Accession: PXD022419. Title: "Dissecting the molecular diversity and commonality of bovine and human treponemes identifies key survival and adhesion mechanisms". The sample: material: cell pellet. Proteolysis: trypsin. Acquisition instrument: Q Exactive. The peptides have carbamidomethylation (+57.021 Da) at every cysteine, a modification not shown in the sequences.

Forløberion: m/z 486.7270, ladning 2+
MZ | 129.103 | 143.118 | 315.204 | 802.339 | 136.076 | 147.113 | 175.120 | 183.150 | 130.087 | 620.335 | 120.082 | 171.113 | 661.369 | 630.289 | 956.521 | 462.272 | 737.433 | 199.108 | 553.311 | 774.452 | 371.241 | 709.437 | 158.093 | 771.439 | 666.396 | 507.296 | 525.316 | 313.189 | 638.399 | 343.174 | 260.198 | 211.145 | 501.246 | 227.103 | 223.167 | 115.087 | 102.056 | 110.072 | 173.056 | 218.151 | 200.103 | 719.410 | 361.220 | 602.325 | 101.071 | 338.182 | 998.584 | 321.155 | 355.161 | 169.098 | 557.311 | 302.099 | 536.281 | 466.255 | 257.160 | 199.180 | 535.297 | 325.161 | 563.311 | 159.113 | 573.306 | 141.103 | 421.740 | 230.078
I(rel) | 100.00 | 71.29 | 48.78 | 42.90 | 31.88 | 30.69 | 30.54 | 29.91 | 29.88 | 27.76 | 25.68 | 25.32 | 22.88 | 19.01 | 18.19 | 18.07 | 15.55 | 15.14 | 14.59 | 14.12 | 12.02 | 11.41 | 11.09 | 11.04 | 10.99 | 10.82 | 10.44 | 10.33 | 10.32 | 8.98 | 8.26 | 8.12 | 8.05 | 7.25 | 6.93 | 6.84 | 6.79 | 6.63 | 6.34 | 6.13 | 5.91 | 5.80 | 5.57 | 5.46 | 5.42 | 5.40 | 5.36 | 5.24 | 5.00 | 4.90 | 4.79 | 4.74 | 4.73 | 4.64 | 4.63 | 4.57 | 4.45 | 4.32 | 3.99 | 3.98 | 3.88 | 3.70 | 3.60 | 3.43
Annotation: imm E (102.056); imm Y (136.076); a2 (143.118); y1-17 (158.093); b2 (171.113); y1 (175.120); internal GDE (302.099); y2-17 (321.155); y2 (338.182); y3 (501.246); y4 (630.289); y6 (802.339)
Top candidate: GLGDEYYR (firm)
Modifications: none | Monoisotopic mass: 971.4349 Da | Error: +4.7 ppm | Explained intensity: 28% | Measured neutral mass: 971.439 Da | Order taken from the database: G1-L2, G3-D4
Probably mixed in: EGRPIIAVGTTSVR, 3+, precursor 485.95. Ions: b3 (343.174); y3 (361.220); b5 (553.311); y6 (620.335); b6 (666.396); y7 (719.410); b7 (737.433)